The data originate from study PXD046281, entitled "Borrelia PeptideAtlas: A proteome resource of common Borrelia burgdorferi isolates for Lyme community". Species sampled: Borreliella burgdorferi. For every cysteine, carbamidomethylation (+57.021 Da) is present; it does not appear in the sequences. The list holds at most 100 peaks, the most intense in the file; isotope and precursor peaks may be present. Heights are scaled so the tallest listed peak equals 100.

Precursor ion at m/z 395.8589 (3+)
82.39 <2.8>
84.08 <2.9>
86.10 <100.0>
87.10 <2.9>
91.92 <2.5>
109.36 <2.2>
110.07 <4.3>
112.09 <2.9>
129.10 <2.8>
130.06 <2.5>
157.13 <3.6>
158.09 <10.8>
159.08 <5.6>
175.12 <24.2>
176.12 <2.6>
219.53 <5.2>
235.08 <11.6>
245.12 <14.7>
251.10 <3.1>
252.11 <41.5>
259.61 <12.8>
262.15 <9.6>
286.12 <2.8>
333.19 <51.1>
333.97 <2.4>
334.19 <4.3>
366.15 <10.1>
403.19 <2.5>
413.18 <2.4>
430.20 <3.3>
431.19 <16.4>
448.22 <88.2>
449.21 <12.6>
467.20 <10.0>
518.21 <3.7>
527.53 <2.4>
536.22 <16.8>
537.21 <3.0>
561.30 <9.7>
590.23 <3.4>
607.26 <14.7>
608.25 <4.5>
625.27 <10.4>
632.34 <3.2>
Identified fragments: 86.10 L/I immonium, 87.10 L/I immonium iso1, 110.07 H immonium, 112.09 R-NH3 immonium, 158.09 y1-NH3, 159.08 int SA, 175.12 y1, 176.12 y1 iso1, 235.08 b2-NH3, 245.12 y2-NH3, 252.11 b2, 262.15 y2, 333.19 y3, 334.19 y3 iso1, 366.15 b3, 430.20 y4-H2O, 431.19 y4-NH3, 448.22 y4, 449.21 y4 iso1, 467.20 b4, 536.22 b5-H2O, 537.21 b5-H2O iso1, 561.30 y5, 607.26 b6-H2O, 608.25 b6-NH3, 625.27 b6, 632.34 y6
Rank 1: NHNTSAIN[Deamidated]ASR
Probability: 99%
Alternatives: -
Modifications: deamidation on N8
Calculated mass: 1184.5534 Da
Share of listed intensity explained: 89%
Cleavages seen: 9 of 10
Neutral mass: 1184.555 Da